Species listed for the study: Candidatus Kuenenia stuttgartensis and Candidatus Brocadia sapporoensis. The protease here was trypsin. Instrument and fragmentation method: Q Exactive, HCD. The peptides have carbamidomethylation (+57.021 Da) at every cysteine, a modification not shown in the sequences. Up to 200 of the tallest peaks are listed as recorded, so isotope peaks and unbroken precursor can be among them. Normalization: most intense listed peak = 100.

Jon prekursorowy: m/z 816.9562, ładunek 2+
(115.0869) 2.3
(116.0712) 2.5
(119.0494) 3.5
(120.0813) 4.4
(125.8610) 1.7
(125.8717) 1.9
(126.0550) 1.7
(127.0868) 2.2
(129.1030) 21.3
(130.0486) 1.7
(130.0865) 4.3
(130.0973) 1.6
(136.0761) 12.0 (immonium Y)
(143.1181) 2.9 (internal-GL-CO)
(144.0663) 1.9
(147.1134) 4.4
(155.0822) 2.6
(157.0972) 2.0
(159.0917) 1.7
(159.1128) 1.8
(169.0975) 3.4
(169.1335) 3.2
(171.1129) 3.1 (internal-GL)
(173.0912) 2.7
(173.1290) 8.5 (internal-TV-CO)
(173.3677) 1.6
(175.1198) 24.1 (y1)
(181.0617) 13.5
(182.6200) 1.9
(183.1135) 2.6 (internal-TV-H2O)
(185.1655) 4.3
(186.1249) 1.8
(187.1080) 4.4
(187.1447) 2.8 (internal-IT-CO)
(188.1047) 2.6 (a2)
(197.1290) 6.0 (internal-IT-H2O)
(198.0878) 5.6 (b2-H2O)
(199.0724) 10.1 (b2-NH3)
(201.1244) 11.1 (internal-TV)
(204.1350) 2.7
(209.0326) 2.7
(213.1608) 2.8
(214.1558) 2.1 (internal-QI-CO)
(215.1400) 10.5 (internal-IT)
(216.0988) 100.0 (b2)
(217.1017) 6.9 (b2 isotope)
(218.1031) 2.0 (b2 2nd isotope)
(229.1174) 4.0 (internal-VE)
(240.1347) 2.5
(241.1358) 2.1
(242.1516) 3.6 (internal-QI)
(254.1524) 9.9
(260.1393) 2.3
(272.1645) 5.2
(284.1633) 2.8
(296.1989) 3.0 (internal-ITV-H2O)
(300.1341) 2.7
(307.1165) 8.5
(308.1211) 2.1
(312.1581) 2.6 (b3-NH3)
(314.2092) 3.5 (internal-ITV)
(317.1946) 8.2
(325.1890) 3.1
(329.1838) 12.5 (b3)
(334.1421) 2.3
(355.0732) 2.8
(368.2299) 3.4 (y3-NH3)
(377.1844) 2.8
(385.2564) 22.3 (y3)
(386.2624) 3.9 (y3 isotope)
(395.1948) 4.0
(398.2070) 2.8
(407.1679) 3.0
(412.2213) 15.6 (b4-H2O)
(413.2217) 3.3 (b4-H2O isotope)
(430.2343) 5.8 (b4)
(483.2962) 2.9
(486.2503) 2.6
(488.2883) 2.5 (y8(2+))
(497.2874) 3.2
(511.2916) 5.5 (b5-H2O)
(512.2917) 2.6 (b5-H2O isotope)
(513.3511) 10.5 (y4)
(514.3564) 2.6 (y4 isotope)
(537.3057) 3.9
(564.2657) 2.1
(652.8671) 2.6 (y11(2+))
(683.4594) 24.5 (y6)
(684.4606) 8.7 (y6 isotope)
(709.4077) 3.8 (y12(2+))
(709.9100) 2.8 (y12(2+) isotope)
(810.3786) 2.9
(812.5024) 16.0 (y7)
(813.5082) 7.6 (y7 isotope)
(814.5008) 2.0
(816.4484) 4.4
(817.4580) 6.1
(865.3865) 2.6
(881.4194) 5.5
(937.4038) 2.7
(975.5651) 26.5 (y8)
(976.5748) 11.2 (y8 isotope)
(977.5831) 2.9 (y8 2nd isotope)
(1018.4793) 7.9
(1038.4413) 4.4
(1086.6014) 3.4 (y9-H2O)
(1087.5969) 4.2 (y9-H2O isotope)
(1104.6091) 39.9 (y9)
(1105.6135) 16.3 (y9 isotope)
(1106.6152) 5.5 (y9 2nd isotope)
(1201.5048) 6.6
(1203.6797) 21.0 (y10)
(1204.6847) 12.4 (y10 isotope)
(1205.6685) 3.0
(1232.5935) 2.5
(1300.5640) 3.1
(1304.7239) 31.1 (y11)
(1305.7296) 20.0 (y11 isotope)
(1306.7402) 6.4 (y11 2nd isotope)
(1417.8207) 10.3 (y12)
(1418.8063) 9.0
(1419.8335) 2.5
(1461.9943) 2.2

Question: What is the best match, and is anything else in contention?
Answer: SQITVEYEGLKPIR (secure)